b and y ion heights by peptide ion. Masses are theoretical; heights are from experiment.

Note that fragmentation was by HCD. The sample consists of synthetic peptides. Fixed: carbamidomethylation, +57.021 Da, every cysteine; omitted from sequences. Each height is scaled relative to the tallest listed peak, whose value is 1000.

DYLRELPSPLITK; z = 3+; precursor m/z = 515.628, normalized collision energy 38
[
677.3253, 1000 = b5
571.3813, 733 = y5
790.4094, 538 = b6
248.1605, 503 = y2
755.4662, 378 = y7
548.2827, 359 = b4
361.2445, 328 = y3
658.4134, 264 = y6
147.1128, 189 = y1
279.0975, 139 = b2
474.3286, 126 = y4
286.1943, 120 = y5++
378.2367, 92 = y7++
633.8926, 81 = y11++
974.4942, 50 = b8
339.1663, 38 = b5++
392.1816, 25 = b3
274.6450, 15 = b4++
395.7083, 11 = b6++
]

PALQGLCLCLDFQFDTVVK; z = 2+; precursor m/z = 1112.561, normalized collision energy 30
[
169.0972, 1000 = b2
282.1812, 599 = b3
410.2398, 525 = b4
147.1128, 357 = y1
246.1812, 339 = y2
580.3453, 338 = b6
1098.5466, 310 = y9
446.2973, 300 = y4
467.2613, 264 = b5
983.5197, 260 = y8
561.3243, 247 = y5
708.3926, 224 = y6
836.4512, 127 = y7
1371.6613, 125 = y11
853.4600, 101 = b8
1241.6017, 91 = b11
345.2496, 87 = y3
740.3760, 85 = b7
]

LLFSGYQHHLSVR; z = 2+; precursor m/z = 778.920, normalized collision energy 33
[
665.8362, 1000 = y11++
611.3624, 729 = y5
227.1754, 723 = b2
748.4213, 680 = y6
1183.5967, 661 = y10
592.3020, 562 = y10++
1330.6650, 560 = y11
361.2194, 460 = y3
474.3035, 438 = y4
1096.5647, 401 = y9
876.4799, 391 = y7
722.3782, 375 = y12++
175.1190, 335 = y1
548.7859, 253 = y9++
1039.5432, 216 = y8
1083.5370, 107 = b9
274.1874, 94 = y2
946.4781, 81 = b8
374.2438, 76 = b3
374.7143, 70 = y6++
520.2752, 70 = y8++
1196.6211, 56 = b10
681.3607, 38 = b6
809.4192, 35 = b7
461.2758, 30 = b4
1443.7491, 29 = y12
438.7436, 24 = y7++
518.2973, 20 = b5
1283.6531, 16 = b11
1382.7216, 14 = b12
]

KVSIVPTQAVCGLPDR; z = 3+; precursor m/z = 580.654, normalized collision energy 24
[
717.3348, 1000 = y6
557.3042, 527 = y5
527.3552, 404 = b5
387.1987, 344 = y3
462.7793, 312 = b9++
924.5513, 295 = b9
607.3033, 292 = y11++
359.1711, 262 = y6++
816.4033, 242 = y7
887.4404, 163 = y8
408.7053, 138 = y7++
428.2867, 120 = b4
1023.6197, 113 = b10
853.5142, 91 = b8
512.3135, 72 = b10++
427.2607, 69 = b8++
500.2827, 68 = y4
656.8375, 62 = y12++
725.4556, 51 = b7
175.1190, 41 = y1
1015.4990, 30 = y9
444.2238, 27 = y8++
508.2531, 25 = y9++
363.2314, 24 = b7++
194.1030, 21 = y3++
620.8395, 19 = b12++
312.7076, 18 = b6++
677.3816, 17 = b13++
624.4079, 16 = b6
592.3288, 16 = b11++
1240.6719, 16 = b12
228.1707, 10 = b2
1213.5994, 8 = y11
1116.5466, 8 = y10
315.2027, 7 = b3
290.1459, 7 = y2
558.7770, 6 = y10++
1353.7559, 6 = b13
]

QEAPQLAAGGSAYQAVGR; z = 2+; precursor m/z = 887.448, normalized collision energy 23
[
723.3784, 1000 = y15++
965.4799, 539 = y10
1036.5171, 514 = y11
1107.5542, 376 = y12
758.8970, 354 = y16++
232.1404, 267 = y2
329.1456, 251 = b3
1445.7495, 208 = y15
738.3781, 193 = b7
809.4152, 184 = b8
667.3409, 155 = b6
908.4584, 137 = y9
258.1085, 104 = b2
1220.6382, 98 = y13
402.2459, 91 = y4
530.3045, 80 = y5
693.3679, 73 = y6
331.2088, 70 = y3
764.4050, 68 = y7
851.4370, 60 = y8
866.4366, 53 = b9
554.2569, 46 = b5
1542.7546, 43 = b16
1516.7866, 30 = y16
426.1983, 27 = b4
1010.4902, 22 = b11
923.4581, 22 = b10
1244.5906, 21 = b13
1081.5272, 21 = b12
175.1190, 20 = y1
1372.6492, 19 = b14
1348.6968, 17 = y14
823.4183, 9 = y17++
1443.6863, 9 = b15
]

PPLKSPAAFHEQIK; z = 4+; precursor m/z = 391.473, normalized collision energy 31
[
520.7798, 1000 = y9++
347.5223, 760 = y9+++
436.2918, 626 = b4
472.2534, 584 = y8++
147.1128, 581 = y1
654.3569, 555 = y5
327.6821, 489 = y5++
436.7349, 462 = y7++
517.2980, 430 = y4
564.2958, 413 = y10++
489.2769, 376 = y13+++
401.2163, 346 = y6++
801.4254, 322 = y6
872.4625, 300 = y7
628.3433, 256 = y11++
1040.5524, 248 = y9
260.1969, 234 = y2
943.4996, 206 = y8
262.1656, 186 = b5++
588.3140, 170 = b11++
308.1969, 146 = b3
435.2313, 123 = b12+++
652.3433, 122 = b12++
388.2554, 98 = y3
1127.5844, 95 = y10
195.1128, 87 = b2
]

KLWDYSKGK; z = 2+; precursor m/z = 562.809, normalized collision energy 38
[
883.4308, 1000 = y7
147.1128, 852 = y1
204.1343, 637 = y2
582.3246, 585 = y5
996.5149, 579 = y8
332.2292, 563 = y3
697.3515, 541 = y6
419.2613, 505 = y4
242.1863, 232 = b2
543.2925, 120 = b4
428.2656, 83 = b3
793.3879, 68 = b6
921.4828, 55 = b7
706.3559, 52 = b5
]

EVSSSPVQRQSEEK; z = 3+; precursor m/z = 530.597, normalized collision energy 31
[
681.3364, 1000 = y12++
550.7884, 615 = y9++
594.3044, 461 = y10++
637.8204, 348 = y11++
276.1554, 72 = y2
229.1183, 43 = b2
147.1128, 36 = y1
502.2620, 34 = y8++
452.7278, 27 = y7++
730.8706, 27 = y13++
904.4483, 25 = y7
1100.5695, 23 = y9
405.1980, 22 = y3
776.3897, 17 = y6
814.3941, 15 = b8
388.6985, 14 = y6++
1003.5167, 12 = y8
549.7805, 10 = b10++
1187.6014, 7 = y10
203.1026, 6 = y3++
686.3356, 6 = b7
]

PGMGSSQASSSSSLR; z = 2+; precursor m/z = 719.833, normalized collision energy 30
[
794.4003, 1000 = y8
723.3632, 830 = y7
1153.5443, 717 = y12
1009.4909, 709 = y10
155.0815, 600 = b2
922.4589, 487 = y9
1096.5229, 352 = y11
1341.6063, 349 = y14
636.3311, 300 = y6
343.1435, 259 = b4
175.1190, 232 = y1
286.1220, 218 = b3
430.1755, 197 = b5
671.3068, 188 = y14++
1284.5848, 181 = y13
462.2671, 173 = y4
645.2661, 168 = b7
549.2991, 168 = y5
642.7961, 144 = y13++
716.3032, 134 = b8
577.2758, 81 = y12++
]

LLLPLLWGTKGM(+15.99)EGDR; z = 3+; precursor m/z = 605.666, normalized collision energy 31
[
738.3692, 1000 = y13++
227.1754, 527 = b2
794.9113, 357 = y14++
633.3008, 161 = y11++
576.7587, 137 = y10++
763.4260, 94 = b14++
689.8428, 89 = y12++
966.4309, 80 = y9
851.4532, 71 = y15++
340.2595, 64 = b3
175.1190, 64 = y1
1152.5103, 62 = y10
483.7191, 58 = y9++
680.2668, 43 = y6
437.3122, 33 = b4
550.3963, 23 = b5
909.4095, 21 = y8
808.3618, 20 = y7
347.1674, 17 = y3
1265.5942, 16 = y11
]